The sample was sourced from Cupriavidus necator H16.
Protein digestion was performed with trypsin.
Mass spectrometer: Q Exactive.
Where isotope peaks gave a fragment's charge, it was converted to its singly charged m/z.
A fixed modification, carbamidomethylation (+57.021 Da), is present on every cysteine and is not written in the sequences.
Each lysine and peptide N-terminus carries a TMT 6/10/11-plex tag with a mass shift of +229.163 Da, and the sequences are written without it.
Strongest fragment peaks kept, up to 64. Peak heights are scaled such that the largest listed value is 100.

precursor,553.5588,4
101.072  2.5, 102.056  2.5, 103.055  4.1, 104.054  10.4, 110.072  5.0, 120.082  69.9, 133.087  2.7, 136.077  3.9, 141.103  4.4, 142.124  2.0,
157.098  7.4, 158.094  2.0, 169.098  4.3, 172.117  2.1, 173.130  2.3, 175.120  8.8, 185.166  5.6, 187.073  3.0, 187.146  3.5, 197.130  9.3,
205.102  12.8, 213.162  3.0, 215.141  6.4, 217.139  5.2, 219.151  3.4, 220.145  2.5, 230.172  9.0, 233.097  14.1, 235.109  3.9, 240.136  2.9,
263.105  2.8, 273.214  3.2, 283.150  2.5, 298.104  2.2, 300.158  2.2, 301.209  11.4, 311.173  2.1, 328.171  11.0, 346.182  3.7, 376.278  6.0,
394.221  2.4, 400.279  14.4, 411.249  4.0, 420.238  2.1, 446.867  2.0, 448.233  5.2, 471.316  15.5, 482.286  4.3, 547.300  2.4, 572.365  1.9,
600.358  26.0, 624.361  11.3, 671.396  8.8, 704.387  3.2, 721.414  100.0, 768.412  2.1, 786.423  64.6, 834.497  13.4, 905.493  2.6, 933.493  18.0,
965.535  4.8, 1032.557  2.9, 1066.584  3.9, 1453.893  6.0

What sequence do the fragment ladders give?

A precursor at m/z 553.5588 with charge 4+ means a neutral mass of 2210.206 Da.

Stepping through the y ions from the C-terminus, beginning from water plus a proton (19.018):
y1 175.120: +156.102 = R
y3 411.249: +236.129 = tentatively H + V, order unknown
y4 482.286: +71.037 = A
y6 624.361: +142.075 = maybe A + A
y7 721.414: +97.053 = P
y8 834.497: +113.083 = L/I
y9 965.535: +131.038 = M
y10 1066.584: +101.049 = T
How far from the last y ion to MH+? 1144.63 = a gap, left open

Here is the b series, read from the N-terminus and starting from a proton (1.007):
b1 301.209: +300.202 = A with the terminal +229.16
b2 400.279: +99.070 = V
b3 471.316: +71.037 = A
b4 600.358: +129.042 = E
b5 671.396: +71.038 = A
b6 786.423: +115.027 = D
b7 933.493: +147.070 = F
b8 1032.557: +99.064 = V

From b 1032.557, y 1066.584 and the neutral mass: 113.08 = L/I

Together the steps give AVAEADFVLTMLP<142.075>A<236.129>R, with each open stretch written as its mass. Mass does not tell L from I, so L stands for either.

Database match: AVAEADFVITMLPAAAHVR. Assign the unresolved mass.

AA weighs 142.074, for the gap of 142.075.
HV weighs 236.127, for the gap of 236.129.
Peptide mass: 2210.208 Da (calculated).

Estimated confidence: 99%
Fragment matches: 721.414 (y7+) | 120.082 (imm F) | 786.423 (b6+) | 600.358 (b4+) | 933.493 (b7+) | 471.316 (b3+) | 400.279 (b2+) | 233.097 (internal-TM) | 834.497 (y8+) | 205.102 (internal-TM-CO) | 301.209 (b1+) | 624.361 (y6+) | 328.171 (internal-ITM-H2O) | 104.054 (imm M) | 197.130 (internal-IT-H2O) | 230.172 (whole tag) | 175.120 (y1+) | 671.396 (b5+) | 215.141 (internal-IT) | 185.166 (internal-VI-CO) | 448.233 (internal-PAAAH) | 110.072 (imm H) | 965.535 (y9+) | 141.103 (internal-PA-CO) | 169.098 (internal-PA) | 482.286 (y4+) | 411.249 (y3+) | 1066.584 (y10+) | 235.109 (internal-DF-CO) | 346.182 (internal-ITM) | 187.146 (internal-IT-CO) | 704.387 (y7-NH3+) | 273.214 (a1+) | 213.162 (internal-VI) | 187.073 (internal-AD) | 240.136 (internal-PAA) | 1032.557 (b8+) | 263.105 (internal-DF) | 905.493 (a7+) | 102.056 (imm E) | 394.221 (y3-NH3+) | 547.300 (internal-PAAAHV) | 300.158 (internal-VAE) | 768.412 (b6-H2O+) | 311.173 (internal-PAAA) | 158.094 (y1-NH3+) | 572.365 (a4+)